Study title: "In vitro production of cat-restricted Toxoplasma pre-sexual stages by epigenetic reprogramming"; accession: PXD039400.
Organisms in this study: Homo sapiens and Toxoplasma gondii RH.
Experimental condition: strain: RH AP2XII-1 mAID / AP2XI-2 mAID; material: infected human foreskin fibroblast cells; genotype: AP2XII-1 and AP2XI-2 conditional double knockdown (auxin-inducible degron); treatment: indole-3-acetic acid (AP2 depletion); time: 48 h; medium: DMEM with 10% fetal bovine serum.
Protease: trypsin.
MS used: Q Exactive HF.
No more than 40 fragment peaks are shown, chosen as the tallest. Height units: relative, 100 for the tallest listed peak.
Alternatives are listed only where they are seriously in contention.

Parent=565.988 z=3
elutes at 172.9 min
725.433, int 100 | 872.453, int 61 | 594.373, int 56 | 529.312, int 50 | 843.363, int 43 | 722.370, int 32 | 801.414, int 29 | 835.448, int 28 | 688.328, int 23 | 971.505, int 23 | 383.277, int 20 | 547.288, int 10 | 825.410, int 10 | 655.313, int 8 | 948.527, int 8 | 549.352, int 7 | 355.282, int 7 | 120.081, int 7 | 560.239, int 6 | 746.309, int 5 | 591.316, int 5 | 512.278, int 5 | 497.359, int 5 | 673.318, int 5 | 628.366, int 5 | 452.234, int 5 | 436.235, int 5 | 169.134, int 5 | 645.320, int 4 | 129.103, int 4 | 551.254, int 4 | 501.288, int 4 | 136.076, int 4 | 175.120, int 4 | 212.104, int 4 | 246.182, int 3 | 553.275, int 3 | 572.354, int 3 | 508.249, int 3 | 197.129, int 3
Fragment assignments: 175.120 y1 +R, 529.312 y5, 628.366 y6 +V, 725.433 y7 +P, 688.328 b6, 801.414 b7 +I, 872.453 b8 +A, 971.505 b9 +V, 512.278 y5-NH3, 169.134 internal VP-CO, 197.129 internal VP, 560.239 internal PADFE, 673.318 internal PADFEI, 120.081 immonium F
Proposed peptide: KPADFEIAVPVPLSGR (confidence 90%)
Mods: none; Matched intensity: 53%; Cleavages seen: 7 of 15; Stretches of unproven order: K1-E6, P12-G15